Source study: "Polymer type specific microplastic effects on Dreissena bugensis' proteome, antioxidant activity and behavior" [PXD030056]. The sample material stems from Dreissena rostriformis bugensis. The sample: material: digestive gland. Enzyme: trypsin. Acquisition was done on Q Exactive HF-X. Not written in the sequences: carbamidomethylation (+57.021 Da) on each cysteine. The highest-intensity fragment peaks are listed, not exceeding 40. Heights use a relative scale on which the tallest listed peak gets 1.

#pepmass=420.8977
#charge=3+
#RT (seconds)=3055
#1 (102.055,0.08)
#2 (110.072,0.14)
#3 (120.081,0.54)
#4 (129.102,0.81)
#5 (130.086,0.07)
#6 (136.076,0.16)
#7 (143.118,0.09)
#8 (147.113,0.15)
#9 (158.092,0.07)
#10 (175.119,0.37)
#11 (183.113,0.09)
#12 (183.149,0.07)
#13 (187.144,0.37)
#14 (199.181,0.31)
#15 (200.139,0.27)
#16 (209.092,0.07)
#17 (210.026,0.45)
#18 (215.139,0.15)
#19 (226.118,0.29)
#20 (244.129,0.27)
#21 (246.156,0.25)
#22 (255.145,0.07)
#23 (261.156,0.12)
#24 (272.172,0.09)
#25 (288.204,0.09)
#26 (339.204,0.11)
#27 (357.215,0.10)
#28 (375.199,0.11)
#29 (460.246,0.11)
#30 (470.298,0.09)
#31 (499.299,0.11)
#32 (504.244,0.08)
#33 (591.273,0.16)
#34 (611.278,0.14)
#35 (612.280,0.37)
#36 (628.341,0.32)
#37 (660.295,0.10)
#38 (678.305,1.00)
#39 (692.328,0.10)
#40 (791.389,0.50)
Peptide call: LLDKISSEEAR (prob. 99%)
Mods: none
Molecular formula: C53H93N15O20
Calculated monoisotopic mass: 1259.6721 Da
Mass error: -0.7 ppm
Intensity explained: 38%
Cleavages seen: 8 of 10
Precursor neutral mass: 1259.671 Da
Stretches of unproven order: L1-D3
Assigned peaks: [(102.055, "imm E"), (158.092, "y1-NH3"), (175.119, "y1"), (199.181, "a2"), (246.156, "y2"), (357.215, "internal LDK"), (375.199, "y3"), (460.246, "y8 2+"), (470.298, "b4"), (504.244, "y4"), (591.273, "y5"), (660.295, "y6-H2O"), (678.305, "y6"), (791.389, "y7")]